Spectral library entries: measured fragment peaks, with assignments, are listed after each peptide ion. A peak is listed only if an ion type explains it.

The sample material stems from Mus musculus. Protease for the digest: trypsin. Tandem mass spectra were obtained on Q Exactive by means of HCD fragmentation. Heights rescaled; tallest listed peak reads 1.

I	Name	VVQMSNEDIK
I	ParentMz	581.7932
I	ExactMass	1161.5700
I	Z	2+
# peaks
Peak: 171.150 / 1.00 = a2
Peak: 836.382 / 0.46 = y7
Peak: 199.145 / 0.44 = b2
Peak: 473.720 / 0.43 = y8-H2O^2
Peak: 705.345 / 0.41 = y6
Peak: 964.444 / 0.39 = y8
Peak: 101.072 / 0.39 = imm(Q)
Peak: 947.419 / 0.33 = y8-NH3
Peak: 147.113 / 0.32 = y1
Peak: 84.045 / 0.31 = imm(E-H2O)
Peak: 260.198 / 0.27 = y2
Peak: 327.204 / 0.24 = b3
Peak: 86.097 / 0.22 = imm(L/I)
Peak: 129.103 / 0.22 = y1-H2O
Peak: 84.082 / 0.18 = imm(K-NH3)
Peak: 228.135 / 0.17 = internal VQ
Peak: 130.087 / 0.13 = y1-NH3
Peak: 946.439 / 0.08 = y8-H2O
Peak: 482.725 / 0.08 = y8^2
Peak: 618.308 / 0.07 = y5
Peak: 375.225 / 0.06 = y3
Peak: 260.106 / 0.06 = internal QM
Peak: 446.151 / 0.06 = internal SNED
Peak: 102.056 / 0.05 = imm(E)
Peak: 1063.513 / 0.05 = y9
Peak: 504.268 / 0.05 = y4
Peak: 232.112 / 0.02 = internal QM-CO
END
Assignment confidence: 99%

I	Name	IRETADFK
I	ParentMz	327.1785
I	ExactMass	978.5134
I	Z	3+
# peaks
Peak: 86.097 / 1.00 = imm(L/I)
Peak: 294.182 / 0.58 = y2
Peak: 147.113 / 0.45 = y1
Peak: 129.103 / 0.38 = y1-H2O
Peak: 84.082 / 0.33 = imm(K-NH3)
Peak: 120.081 / 0.31 = imm(F)
Peak: 130.087 / 0.21 = y1-NH3
Peak: 500.283 / 0.20 = b4
Peak: 409.209 / 0.17 = y3
Peak: 424.722 / 0.16 = y7-H2O^2
Peak: 253.167 / 0.13 = b2-NH3
Peak: 482.274 / 0.11 = b4-H2O
Peak: 433.723 / 0.10 = y7^2
Peak: 480.247 / 0.09 = y4
Peak: 74.061 / 0.09 = y1^2
Peak: 102.056 / 0.09 = imm(E)
Peak: 270.194 / 0.08 = b2
Peak: 88.040 / 0.08 = imm(D)
Peak: 241.640 / 0.07 = b4-H2O^2
Peak: 276.171 / 0.07 = y2-H2O
Peak: 84.045 / 0.07 = imm(E-H2O)
Peak: 399.236 / 0.07 = b3
Peak: 371.241 / 0.06 = a3
Peak: 472.290 / 0.06 = a4
Peak: 101.108 / 0.03 = imm(K)
Peak: 250.646 / 0.03 = b4^2
END
Assignment confidence: 99%

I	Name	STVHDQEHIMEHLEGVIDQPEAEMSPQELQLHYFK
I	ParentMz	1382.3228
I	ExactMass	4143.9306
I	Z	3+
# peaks
Peak: 1100.012 / 1.00 = b19^2
Peak: 1946.949 / 0.70 = y16
Peak: 921.928 / 0.66 = b16^2
Peak: 1035.985 / 0.62 = b18^2
Peak: 1302.686 / 0.58 = y10
Peak: 1376.648 / 0.51 = parent-NH3^3
Peak: 1389.719 / 0.41 = y11
Peak: 2070.947 / 0.37 = b18
Peak: 1313.096 / 0.30 = b23^2
Peak: 978.475 / 0.29 = b17^2
Peak: 872.396 / 0.29 = b15^2
Peak: 1720.825 / 0.27 = y14
Peak: 1029.486 / 0.27 = b9-H2O
Peak: 1047.492 / 0.25 = b9
Peak: 1649.792 / 0.24 = y13
Peak: 797.342 / 0.24 = b7
Peak: 2057.961 / 0.23 = y17-NH3
Peak: 1842.847 / 0.22 = b16
Peak: 707.387 / 0.21 = y5
Peak: 1307.587 / 0.21 = b11
Peak: 844.381 / 0.19 = b14^2 13C
Peak: 540.243 / 0.19 = b5
Peak: 1520.754 / 0.19 = y12
Peak: 1413.629 / 0.19 = b25-NH3^2
Peak: 594.307 / 0.19 = y4
Peak: 973.971 / 0.18 = y16^2
Peak: 2190.022 / 0.18 = y18
Peak: 1230.604 / 0.18 = y21^2 13C
Peak: 457.247 / 0.18 = y3
Peak: 1376.313 / 0.17 = parent-H2O^3
Peak: 1378.614 / 0.17 = b24^2
Peak: 1178.524 / 0.17 = b10
Peak: 2074.966 / 0.17 = y17
Peak: 1086.516 / 0.16 = y18-H2O^2
Peak: 779.363 / 0.16 = b13^2
Peak: 835.449 / 0.16 = y6
Peak: 1444.616 / 0.10 = b12
Peak: 843.879 / 0.10 = b14^2
Peak: 1686.759 / 0.10 = b14
Peak: 1230.099 / 0.10 = y21^2
Peak: 934.405 / 0.10 = b8
Peak: 1955.961 / 0.09 = b17
Peak: 948.532 / 0.09 = y7
Peak: 2199.004 / 0.09 = b19
Peak: 1844.860 / 0.08 = b32^2
END
Assignment confidence: 99%